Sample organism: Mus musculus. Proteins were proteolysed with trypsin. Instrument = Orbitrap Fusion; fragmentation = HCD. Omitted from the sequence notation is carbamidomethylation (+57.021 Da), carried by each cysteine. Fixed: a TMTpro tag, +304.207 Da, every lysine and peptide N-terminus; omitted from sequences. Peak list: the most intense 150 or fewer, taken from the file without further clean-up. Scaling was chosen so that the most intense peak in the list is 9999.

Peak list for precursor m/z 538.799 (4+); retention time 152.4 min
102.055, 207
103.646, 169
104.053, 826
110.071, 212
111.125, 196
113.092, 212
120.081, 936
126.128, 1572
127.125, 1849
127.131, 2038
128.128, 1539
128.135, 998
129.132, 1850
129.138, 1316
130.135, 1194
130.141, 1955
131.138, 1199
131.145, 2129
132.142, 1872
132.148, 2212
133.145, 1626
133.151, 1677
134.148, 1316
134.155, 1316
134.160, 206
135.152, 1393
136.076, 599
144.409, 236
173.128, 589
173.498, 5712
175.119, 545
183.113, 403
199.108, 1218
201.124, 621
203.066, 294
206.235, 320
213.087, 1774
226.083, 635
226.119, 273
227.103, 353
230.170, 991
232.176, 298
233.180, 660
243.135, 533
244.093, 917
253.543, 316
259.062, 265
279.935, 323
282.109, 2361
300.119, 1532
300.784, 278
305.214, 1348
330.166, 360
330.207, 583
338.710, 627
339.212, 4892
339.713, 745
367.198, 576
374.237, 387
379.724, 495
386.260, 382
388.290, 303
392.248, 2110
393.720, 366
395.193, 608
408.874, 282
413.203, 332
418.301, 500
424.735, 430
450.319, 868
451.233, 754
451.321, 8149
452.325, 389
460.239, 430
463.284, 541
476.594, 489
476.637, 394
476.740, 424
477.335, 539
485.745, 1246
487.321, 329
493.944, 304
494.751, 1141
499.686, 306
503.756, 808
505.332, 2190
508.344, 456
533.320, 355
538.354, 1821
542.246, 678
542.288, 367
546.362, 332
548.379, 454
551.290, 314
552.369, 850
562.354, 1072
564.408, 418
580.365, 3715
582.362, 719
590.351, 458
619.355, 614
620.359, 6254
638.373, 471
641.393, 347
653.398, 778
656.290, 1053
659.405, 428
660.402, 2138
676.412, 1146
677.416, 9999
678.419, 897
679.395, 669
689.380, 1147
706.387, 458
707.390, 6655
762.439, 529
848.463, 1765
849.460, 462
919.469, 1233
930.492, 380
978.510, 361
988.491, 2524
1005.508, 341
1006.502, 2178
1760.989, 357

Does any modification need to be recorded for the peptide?
No.

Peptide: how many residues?
14 residues long.

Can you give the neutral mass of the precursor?
The m/z less the proton mass (1.00728), all multiplied by 4, is 2151.167 Da.

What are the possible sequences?
- SIDSPDSLENIPEK [99%]

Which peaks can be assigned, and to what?
y3 677.416, y1 451.321, b4 707.390, b3 620.359, y3^2 339.212, y2 580.365, b7-H2O 988.491, int. DSP-H2O 282.109, reporter ion 132.148, b2 505.332, b7 1006.502, reporter ion 131.145, b1 392.248, reporter ion 127.131, reporter ion 130.141, reporter ion 132.142, reporter ion 129.132, reporter ion 127.125, int. PD 213.087, reporter ion 133.151, reporter ion 133.145, reporter ion 126.128, reporter ion 128.128, int. DSP 300.119, reporter ion 135.152, whole tag 305.214, reporter ion 129.138, reporter ion 134.148, reporter ion 134.155, b6 919.469, int. PE-CO 199.108, reporter ion 131.138, reporter ion 130.135, b4-H2O 689.380, y2-H2O 562.354, int. PDSLEN 656.290, reporter ion 128.135, int. EN 244.093, y3 iso1 678.419, y3^2 iso1 339.713, int. PDSLE 542.246, a4 679.395, int. EN-H2O 226.083, int. SL 201.124, int. SL-CO 173.128, y3-H2O^2 330.207, a2 477.335, int. LE 243.135, y3-H2O 659.405, int. SL-H2O 183.113, y1 iso1 452.325, a7 978.510, int. SLE 330.166, int. PE 227.103, int. IDSP 413.203, b2-H2O 487.321, int. DS 203.066, immonium E 102.055, reporter ion 134.160

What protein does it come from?
Transforming protein RhoA (Rhoa, Q9QUI0), residues 85 to 98; it is shared, with other genes numbering 1.

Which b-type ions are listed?
b1, b2, b3, b4, b6 and b7.

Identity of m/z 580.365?
The ion observed at m/z 580.365 is y2. It represents the last 2 residues (EK), charge 1+.

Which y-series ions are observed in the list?
y1, y2 and y3.